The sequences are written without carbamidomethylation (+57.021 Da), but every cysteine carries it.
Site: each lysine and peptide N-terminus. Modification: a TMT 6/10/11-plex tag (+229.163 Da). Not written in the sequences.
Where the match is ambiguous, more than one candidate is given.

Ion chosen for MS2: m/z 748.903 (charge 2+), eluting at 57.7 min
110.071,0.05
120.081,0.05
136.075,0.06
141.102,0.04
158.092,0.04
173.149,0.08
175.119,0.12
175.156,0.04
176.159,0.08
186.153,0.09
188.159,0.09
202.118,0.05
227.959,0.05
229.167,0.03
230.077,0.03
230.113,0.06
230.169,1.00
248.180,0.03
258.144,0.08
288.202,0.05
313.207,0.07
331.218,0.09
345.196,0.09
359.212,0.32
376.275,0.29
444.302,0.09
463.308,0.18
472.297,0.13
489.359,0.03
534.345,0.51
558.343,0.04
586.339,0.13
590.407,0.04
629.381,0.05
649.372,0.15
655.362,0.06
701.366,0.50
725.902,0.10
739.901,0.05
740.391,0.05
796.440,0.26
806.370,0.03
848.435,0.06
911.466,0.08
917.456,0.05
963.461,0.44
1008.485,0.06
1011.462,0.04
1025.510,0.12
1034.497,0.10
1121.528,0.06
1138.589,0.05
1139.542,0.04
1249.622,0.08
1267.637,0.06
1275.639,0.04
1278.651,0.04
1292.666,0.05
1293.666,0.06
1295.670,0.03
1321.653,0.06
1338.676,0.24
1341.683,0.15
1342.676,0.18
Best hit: T[Formyl]LNDFDASK - 90%
Calculated monoisotopic mass: 1495.7924 Da | Backbone bonds with an ion: 8 of 8 | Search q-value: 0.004
Interpreted peaks: y1 376.275 | y2 463.308 | y3 534.345 | y4 649.372 | y5 796.440 | y6 911.466 | y7 1025.510 | y8 1138.589 | b1 359.212 | b2 472.297 | b3 586.339 | b4 701.366 | b5 848.435 | b6 963.461 | b7 1034.497 | b8 1121.528 | y7-NH3 1008.485 | a1 331.218 | a2 444.302 | a3 558.343 | p-H2O++ 739.901 | p-NH3++ 740.391 | int(ND) 230.077 | immonium F 120.081 | intact tag 230.169

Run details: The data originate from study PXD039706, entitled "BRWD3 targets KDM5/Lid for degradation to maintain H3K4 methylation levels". Sample from Drosophila melanogaster. The sample: material: embryos; time: 18-24 h after egg laying; extract: anti-HA immunoprecipitation; mixed conditions: BRWD3-HA IP and Oregon-R control IP, 3 replicates each. The peptides come from proteins digested with trypsin. Acquisition: HCD on Orbitrap Fusion.